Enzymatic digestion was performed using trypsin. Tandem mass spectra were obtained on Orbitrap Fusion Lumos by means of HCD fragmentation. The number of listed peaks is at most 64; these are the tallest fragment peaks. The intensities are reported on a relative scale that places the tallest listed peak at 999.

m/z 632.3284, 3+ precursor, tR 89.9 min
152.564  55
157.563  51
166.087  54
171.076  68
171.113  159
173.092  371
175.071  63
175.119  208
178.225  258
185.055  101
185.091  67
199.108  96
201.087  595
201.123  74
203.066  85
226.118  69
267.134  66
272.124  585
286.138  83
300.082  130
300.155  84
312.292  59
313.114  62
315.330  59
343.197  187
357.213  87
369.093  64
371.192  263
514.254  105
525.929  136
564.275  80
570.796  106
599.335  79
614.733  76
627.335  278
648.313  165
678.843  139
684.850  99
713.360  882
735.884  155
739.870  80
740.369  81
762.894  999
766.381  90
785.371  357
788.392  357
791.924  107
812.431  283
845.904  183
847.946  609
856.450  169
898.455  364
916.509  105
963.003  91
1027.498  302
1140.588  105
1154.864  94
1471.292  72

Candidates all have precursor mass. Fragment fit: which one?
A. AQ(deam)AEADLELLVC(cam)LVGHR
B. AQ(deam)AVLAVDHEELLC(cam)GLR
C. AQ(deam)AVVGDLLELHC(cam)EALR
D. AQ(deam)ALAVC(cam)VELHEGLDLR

C, namely AQ(deam)AVVGDLLELHC(cam)EALR.

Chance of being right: 0.95
Assigned peaks: internal AV at 171.113, a2 at 173.092, y1 at 175.119, b2 at 201.087, b3 at 272.124, internal GDL at 286.138, internal Q(deam)AV at 300.155, a4 at 343.197, b4 at 371.192, y8++ at 514.254, y9++ at 570.796, y10++ at 627.335, y5 at 648.313, y11++ at 684.850, y12++ at 713.360, y13++ at 762.894, y6 at 785.371, y14++ at 812.431, y15++ at 847.946, y7 at 898.455, y8 at 1027.498, y9 at 1140.588